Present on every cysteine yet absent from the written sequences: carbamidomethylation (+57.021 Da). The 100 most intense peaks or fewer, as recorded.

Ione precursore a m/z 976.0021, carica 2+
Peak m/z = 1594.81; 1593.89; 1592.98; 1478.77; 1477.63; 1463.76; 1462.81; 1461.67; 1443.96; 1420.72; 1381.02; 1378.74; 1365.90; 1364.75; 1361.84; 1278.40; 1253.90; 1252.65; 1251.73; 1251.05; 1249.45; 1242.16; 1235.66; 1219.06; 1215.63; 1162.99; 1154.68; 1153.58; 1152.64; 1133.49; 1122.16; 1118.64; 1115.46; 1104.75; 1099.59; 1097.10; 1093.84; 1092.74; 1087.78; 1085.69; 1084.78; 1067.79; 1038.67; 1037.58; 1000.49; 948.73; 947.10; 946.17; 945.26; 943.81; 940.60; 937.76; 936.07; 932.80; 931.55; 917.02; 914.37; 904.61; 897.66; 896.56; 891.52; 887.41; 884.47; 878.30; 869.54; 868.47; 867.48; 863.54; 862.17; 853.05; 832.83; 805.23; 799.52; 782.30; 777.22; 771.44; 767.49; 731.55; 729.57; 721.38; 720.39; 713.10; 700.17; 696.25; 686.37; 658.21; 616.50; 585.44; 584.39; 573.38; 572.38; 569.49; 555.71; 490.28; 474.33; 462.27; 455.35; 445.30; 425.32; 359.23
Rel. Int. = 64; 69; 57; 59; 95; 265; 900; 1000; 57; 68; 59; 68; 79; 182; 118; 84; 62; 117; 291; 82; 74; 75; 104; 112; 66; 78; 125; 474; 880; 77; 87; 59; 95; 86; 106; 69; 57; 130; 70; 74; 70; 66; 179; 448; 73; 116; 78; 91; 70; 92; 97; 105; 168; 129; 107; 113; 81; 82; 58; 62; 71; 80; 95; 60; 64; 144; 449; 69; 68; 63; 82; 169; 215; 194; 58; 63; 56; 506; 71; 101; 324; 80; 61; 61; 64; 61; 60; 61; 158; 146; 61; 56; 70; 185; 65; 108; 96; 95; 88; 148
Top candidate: VENFPLVDGLFFVDSPR [near certain]
Modifications: none
Chemical formula: C92H135N21O26
Share of listed intensity explained: 55%
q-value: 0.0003
Measured neutral mass: 1949.990 Da
Residues whose order the peaks leave open: V1-E2, G9-L10, S15-R17
Peak labels: 1461.67 y13, 1462.81 y13 M+1, 1152.64 y10, 731.55 y13²⁺, 1153.58 y10 M+1, 867.48 y7, 1037.58 y9, 720.39 y6, 1251.73 y11, 799.52 b7, 490.28 b4, 1364.75 y12, 1038.67 y9 M+1, 805.23 y14²⁺, 359.23 y3, 573.38 y5, 868.47 y7 M+1, 1252.65 y11 M+1, 462.27 a4, 721.38 y6 M+1, 914.37 b8, 1365.90 y12 M+1, 1593.89 b14 M+1, 862.17 y15²⁺, 1378.74 b12, 474.33 y4, 771.44 a7, 896.56 b8-H2O, 1592.98 b14

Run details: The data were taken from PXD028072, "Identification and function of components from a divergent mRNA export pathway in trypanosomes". The material is from Trypanosoma cruzi Dm28c. Sample details: strain: Dm28c; treatment: pull-down bait TcSub2. Peptides were produced with trypsin as the protease. Data acquired on LTQ Orbitrap XL ETD. Fragments were measured at unit resolution, so match them within 0.5 m/z.